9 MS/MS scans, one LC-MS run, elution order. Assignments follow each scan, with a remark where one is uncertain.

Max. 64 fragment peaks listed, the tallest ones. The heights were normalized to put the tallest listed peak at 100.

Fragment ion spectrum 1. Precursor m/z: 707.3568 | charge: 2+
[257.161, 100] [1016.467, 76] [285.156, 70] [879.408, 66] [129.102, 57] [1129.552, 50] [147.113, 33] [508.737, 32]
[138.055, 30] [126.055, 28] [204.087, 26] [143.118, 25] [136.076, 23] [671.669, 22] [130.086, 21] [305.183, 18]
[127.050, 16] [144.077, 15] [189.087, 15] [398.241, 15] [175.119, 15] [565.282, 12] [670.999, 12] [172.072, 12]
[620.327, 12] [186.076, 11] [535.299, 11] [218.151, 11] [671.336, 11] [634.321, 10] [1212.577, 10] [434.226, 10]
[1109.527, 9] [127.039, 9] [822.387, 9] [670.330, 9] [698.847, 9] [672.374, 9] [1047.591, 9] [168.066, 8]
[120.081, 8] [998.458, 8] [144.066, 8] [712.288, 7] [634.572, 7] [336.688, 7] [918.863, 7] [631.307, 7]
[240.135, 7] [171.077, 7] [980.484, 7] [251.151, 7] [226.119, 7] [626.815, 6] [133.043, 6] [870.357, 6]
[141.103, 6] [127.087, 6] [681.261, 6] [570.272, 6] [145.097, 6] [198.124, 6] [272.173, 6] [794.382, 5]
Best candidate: (cam)-NIIHGSDSVESAK [0.90]
Fragment annotation: y1-H2O (129.102), y1-NH3 (130.086), a1 (144.077), y1 (147.113), b1 (172.072), y2 (218.151), internal-IH (251.151), a2 (257.161), b2 (285.156), y3 (305.183), b3 (398.241), y4 (434.226), y10++ (508.737), b4 (535.299), y11++ (565.282), y6 (620.327), precursor-NH3++ (698.847), b7 (794.382), y8 (822.387), y9 (879.408), b9 (980.484), y10-H2O (998.458), y10 (1016.467), b10 (1109.527), y11 (1129.552)

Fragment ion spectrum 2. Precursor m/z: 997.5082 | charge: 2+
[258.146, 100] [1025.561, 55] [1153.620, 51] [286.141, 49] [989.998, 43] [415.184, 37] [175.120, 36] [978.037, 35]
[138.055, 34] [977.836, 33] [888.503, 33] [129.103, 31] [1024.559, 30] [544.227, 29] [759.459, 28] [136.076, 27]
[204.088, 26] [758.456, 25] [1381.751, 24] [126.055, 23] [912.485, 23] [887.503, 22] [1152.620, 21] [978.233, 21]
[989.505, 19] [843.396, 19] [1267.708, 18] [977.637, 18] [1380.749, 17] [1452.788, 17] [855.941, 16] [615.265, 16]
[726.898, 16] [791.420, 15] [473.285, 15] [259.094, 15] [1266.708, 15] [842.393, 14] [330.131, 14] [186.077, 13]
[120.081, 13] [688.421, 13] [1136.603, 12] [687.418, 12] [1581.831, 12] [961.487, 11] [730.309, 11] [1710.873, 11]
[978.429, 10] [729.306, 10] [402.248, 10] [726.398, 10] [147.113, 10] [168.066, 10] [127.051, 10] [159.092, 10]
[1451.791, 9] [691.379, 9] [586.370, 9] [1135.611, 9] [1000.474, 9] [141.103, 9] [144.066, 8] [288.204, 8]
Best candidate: (cam)-DLEEANIQHEATLANLR [0.75]; none of these [0.25]
Fragment annotation: y1 (175.120), a2 (258.146), b2 (286.141), y2 (288.204), internal-EEA (330.131), y3 (402.248), b3 (415.184), y4 (473.285), b4 (544.227), y5 (586.370), b5 (615.265), y6 (687.418), b6 (729.306), y7 (758.456), b7 (842.393), y8 (887.503), y9 (1024.559), y10 (1152.620)

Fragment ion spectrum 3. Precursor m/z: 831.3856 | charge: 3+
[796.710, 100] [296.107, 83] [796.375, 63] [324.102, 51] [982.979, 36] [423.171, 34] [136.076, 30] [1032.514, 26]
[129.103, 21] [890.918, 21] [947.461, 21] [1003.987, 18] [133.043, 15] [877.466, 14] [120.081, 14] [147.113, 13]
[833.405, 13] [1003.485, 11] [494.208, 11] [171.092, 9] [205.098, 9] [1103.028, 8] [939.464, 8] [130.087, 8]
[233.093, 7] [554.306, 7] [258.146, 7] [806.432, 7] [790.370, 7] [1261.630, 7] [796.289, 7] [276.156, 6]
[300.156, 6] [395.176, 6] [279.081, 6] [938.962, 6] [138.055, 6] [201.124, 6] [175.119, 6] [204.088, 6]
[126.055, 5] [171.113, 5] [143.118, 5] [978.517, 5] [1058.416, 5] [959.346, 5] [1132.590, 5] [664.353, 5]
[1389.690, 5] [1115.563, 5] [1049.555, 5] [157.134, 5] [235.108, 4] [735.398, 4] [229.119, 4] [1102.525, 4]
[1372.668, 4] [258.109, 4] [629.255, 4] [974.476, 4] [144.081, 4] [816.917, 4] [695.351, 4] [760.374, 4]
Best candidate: C(cam)YVALDFEQEMQTAAASTSLEK [0.90]
Fragment annotation: immonium F (120.081), y1-H2O (129.103), y1-NH3 (130.087), a1 (133.043), immonium Y (136.076), y1 (147.113), y2-H2O (258.146), y2 (276.156), a2 (296.107), internal-ALD (300.156), b2 (324.102), a3 (395.176), b3 (423.171), b4 (494.208), y6 (664.353), y7 (735.398), y8 (806.432), y9 (877.466), y10 (978.517)

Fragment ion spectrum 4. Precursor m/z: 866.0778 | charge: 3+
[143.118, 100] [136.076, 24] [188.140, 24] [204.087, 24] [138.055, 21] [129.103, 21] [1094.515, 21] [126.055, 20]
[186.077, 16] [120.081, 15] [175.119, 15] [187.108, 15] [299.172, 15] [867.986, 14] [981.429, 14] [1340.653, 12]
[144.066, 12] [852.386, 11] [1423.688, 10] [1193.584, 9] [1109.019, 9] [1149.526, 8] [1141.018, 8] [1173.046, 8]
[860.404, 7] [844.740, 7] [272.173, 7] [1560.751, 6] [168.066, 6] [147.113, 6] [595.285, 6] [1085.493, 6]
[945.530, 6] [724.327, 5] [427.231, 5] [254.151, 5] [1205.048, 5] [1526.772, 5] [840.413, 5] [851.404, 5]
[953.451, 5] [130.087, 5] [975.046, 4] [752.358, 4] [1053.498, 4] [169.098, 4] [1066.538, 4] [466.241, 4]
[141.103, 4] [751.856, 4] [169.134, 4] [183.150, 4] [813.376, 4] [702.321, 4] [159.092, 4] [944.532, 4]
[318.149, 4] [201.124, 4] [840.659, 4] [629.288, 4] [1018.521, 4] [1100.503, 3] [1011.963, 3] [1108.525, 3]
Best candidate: (cam)-LQQFFNHHM(ox)FVLEQEEYQR [0.70]; none of these [0.30]
Fragment annotation: immonium F (120.081), immonium Y (136.076), a1 (143.118), y1 (175.119), b2 (299.172), b3 (427.231), y3 (466.241), y4 (595.285), b10++ (702.321), y5 (724.327), b11++ (751.856), b11++ 13C (752.358), precursor-CH4SO+++ (844.740), y6 (852.386), precursor-NH3+++ (860.404), y7 (981.429), y15++ (1011.963), y16-CH4SO++ (1053.498), y16++ (1085.493), y8 (1094.515), y17-NH3++ (1141.018), y17++ (1149.526), y9 (1193.584), y18-NH3++ (1205.048), y10 (1340.653), y11-CH4SO (1423.688), y12-CH4SO (1560.751)

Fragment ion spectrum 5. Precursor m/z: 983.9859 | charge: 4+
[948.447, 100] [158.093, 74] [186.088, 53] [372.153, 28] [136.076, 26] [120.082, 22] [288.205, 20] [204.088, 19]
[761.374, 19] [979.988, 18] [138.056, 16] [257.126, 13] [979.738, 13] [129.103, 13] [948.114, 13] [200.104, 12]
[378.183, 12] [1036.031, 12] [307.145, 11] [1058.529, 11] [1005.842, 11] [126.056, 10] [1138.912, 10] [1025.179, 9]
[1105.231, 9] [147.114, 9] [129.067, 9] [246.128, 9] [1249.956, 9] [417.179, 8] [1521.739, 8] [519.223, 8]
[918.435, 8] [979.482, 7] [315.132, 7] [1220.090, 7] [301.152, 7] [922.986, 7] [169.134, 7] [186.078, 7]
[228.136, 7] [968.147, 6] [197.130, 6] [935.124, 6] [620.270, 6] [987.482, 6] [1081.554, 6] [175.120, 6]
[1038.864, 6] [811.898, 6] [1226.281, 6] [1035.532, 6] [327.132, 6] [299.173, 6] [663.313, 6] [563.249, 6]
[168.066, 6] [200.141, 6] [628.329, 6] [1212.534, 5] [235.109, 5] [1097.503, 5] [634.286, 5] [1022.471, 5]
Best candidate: (cam)-GAADFTAQVIVLNHPGQISNGYTPVLDC(cam)HTAHIAC(cam)K [0.75]; none of these [0.25]
Fragment annotation: immonium F (120.082), y1-H2O (129.103), immonium Y (136.076), y1 (147.114), a2 (158.093), internal-PV-CO (169.134), b2 (186.088), internal-PV (197.130), internal-AQ (200.104), internal-QV-CO (200.141), internal-QV (228.136), b3 (257.126), internal-AQV (299.173), internal-TAQ (301.152), y2 (307.145), b4 (372.153), y3 (378.183), b5 (519.223), b6 (620.270), y5 (628.329), y11++ (663.313), y13++ (761.374), y14++ (811.898), b9 (918.435), y25+++ (935.124), y26+++ (968.147), precursor-H2O++++ (979.482), precursor-NH3++++ (979.738), precursor-NH3++++ 13C (979.988), y27+++ (1005.842), y18++ (1022.471), y28+++ (1038.864), y29+++ (1081.554), y9 (1097.503), y30+++ (1105.231), y31+++ (1138.912), y10 (1212.534), y22++ (1220.090), y33+++ (1226.281), y34+++ (1249.956), y13 (1521.739)

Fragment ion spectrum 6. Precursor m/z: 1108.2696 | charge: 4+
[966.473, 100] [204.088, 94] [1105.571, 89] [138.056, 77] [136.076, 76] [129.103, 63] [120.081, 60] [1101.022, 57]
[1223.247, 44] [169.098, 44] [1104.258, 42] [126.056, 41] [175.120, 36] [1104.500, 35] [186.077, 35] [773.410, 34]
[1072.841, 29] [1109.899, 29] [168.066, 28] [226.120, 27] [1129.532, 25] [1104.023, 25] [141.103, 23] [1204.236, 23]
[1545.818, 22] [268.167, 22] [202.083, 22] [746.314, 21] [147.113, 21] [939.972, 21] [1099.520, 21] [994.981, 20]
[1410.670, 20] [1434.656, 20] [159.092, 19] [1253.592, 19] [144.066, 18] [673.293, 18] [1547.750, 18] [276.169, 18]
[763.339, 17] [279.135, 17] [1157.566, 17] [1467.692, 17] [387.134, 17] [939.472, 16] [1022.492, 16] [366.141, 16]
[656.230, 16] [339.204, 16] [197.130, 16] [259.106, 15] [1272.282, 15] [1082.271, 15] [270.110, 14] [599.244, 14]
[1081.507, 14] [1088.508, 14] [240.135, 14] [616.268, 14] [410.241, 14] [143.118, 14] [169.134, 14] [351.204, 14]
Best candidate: SNTGGQAFPQC(cam)VFDH(cam)WQVLPGDPC(cam)EPQSKPYNVVQETR [0.30]; SNTGGQAFPQC(cam)VFD(cam)HWQVLPGDPC(cam)EPQSKPYNVVQETR [0.05]; none of these [0.65]
These differ only in where the modification sits.
Fragment annotation (best match): immonium F (120.081), immonium Y (136.076), immonium W (159.092), y1 (175.120), b2 (202.083), internal-LPG (268.167), internal-PGD (270.110), y2 (276.169), internal-PC(cam)E (387.134), b7-NH3 (599.244), b7 (616.268), b8-NH3 (746.314), b8 (763.339), y13++ (773.410), y16++ (966.473), y19++ (1101.022), precursor-NH3++++ (1104.023), y9 (1105.571), y20++ (1157.566), y30+++ (1223.247), y31+++ (1272.282), y13 (1545.818)

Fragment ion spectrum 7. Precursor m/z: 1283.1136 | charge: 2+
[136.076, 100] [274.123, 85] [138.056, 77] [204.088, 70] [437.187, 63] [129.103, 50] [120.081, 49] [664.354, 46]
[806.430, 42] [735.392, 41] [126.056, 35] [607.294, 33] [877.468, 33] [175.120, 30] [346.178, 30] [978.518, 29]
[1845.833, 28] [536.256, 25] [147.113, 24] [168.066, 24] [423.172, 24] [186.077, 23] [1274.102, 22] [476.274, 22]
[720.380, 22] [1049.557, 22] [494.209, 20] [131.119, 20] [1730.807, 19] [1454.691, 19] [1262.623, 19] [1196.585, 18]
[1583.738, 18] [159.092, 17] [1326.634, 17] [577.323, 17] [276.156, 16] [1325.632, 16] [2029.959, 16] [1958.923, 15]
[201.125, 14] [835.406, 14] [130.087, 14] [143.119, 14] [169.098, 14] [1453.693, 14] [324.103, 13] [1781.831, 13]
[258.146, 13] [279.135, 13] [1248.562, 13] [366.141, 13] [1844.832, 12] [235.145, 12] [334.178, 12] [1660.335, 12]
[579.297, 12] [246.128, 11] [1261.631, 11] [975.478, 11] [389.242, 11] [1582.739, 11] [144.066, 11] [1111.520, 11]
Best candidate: LC(cam)YVALDFEQEM(ox)ATAAASTSLEK via the M+1 peak [0.80]; LC(cam)YVALDFEQ(deam)EM(ox)ATAAASTSLEK [0.10]
The extra dalton could be deamidation or an isotope peak.
Fragment annotation (best match): immonium F (120.081), y1-H2O (129.103), y1-NH3 (130.087), immonium Y (136.076), y1 (147.113), internal-SL (201.125), a2 (246.128), y2-H2O (258.146), b2 (274.123), y2 (276.156), internal-C(cam)Y (324.103), internal-YVA (334.178), y3 (389.242), internal-C(cam)YV (423.172), b3 (437.187), y4 (476.274), internal-C(cam)YVA (494.209), b4 (536.256), y5 (577.323), a5 (579.297), b5 (607.294), y6 (664.354), b6 (720.380), y7 (735.392), y8 (806.430), b7 (835.406), y9 (877.468), y10 (978.518), y11 (1049.557), b9 (1111.520), y12 (1196.585), y13-CH4SO (1261.631), precursor-NH3++ (1274.102), y13 (1325.632), y13 13C (1326.634), y14 (1453.693), y14 13C (1454.691), y15 (1582.739), y15 13C (1583.738), y17 (1844.832), y17 13C (1845.833)

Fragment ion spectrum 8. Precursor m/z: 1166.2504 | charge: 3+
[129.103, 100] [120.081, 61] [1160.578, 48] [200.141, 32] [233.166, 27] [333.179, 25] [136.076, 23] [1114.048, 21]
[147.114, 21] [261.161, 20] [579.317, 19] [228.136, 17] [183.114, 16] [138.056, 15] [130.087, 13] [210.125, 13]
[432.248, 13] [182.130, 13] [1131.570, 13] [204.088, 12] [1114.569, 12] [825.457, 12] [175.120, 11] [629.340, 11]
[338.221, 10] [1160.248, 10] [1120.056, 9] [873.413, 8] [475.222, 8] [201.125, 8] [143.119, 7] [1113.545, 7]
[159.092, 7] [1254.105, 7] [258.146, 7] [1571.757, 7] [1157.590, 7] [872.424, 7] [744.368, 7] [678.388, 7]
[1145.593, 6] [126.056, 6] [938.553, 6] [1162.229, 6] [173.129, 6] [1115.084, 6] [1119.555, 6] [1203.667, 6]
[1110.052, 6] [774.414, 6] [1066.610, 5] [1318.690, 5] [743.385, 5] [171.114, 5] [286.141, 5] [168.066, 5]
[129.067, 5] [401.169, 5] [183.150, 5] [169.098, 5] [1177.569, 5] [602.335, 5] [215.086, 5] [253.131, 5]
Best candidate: QVKPTFESLN(deam)NGDC(cam)FILDVDHQIFVFVGEK [0.55]; QVKPTFESLNN(deam)GDC(cam)FILDVDHQIFVFVGEK [0.30]; QVKPTFESLNNGDC(cam)FILDVDHQIFVFVGEK via the M+1 peak [0.05]
The extra dalton could be deamidation or an isotope peak.
Fragment annotation (best match): immonium F (120.081), y1-H2O (129.103), y1-NH3 (130.087), y1 (147.114), internal-SL-CO (173.129), internal-SL-H2O (183.114), a2 (200.141), internal-SL (201.125), b2-H2O (210.125), b2 (228.136), internal-FI-CO (233.166), y2-H2O (258.146), internal-FI (261.161), internal-VGE (286.141), y3 (333.179), b3-H2O (338.221), y4 (432.248), internal-PTFE (475.222), y5 (579.317), y10++ (602.335), y6 (678.388), y7 (825.457), y8 (938.553), y9 (1066.610), y19++ (1119.555), y19++ 13C (1120.056), b10 (1145.593), precursor-H2O+++ (1160.248), precursor-NH3+++ (1160.578), y10 (1203.667), y11 (1318.690)

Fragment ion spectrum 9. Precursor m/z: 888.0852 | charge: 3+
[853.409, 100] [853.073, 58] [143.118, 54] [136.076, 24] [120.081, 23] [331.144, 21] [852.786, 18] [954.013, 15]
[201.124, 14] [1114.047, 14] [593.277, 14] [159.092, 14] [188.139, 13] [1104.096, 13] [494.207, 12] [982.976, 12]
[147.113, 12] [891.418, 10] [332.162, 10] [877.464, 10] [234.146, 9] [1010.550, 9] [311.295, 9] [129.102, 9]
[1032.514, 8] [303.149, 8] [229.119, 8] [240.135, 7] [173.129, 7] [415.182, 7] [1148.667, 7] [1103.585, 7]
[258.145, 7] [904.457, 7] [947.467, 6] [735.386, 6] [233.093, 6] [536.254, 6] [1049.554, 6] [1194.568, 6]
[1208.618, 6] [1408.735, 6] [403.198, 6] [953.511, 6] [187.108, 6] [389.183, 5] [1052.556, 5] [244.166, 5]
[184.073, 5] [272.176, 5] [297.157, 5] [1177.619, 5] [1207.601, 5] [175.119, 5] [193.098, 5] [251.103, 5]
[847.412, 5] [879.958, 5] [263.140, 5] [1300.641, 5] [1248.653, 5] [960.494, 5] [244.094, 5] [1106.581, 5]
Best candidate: (cam)-LC(cam)YVALDFEQEMQTAAASTSLEK [0.40]; none of these [0.60]
Fragment annotation: immonium F (120.081), y1-H2O (129.102), immonium Y (136.076), a1 (143.118), y1 (147.113), y2-H2O (258.145), a2 (303.149), b2 (331.144), b3 (494.207), b4 (593.277), y7 (735.386), y9 (877.464), y10-H2O (960.494), y11 (1106.581)

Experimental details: Origin (species): Bombyx mori. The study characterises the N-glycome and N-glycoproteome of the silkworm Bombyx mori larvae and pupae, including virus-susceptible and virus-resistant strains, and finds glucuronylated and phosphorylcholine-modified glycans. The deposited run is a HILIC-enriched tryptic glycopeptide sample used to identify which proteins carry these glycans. The sample: extract: HILIC glycopeptide enrichment, trypsin in-solution digest. Proteins were proteolysed with trypsin. Recorded with HCD fragmentation (instrument: Q Exactive HF).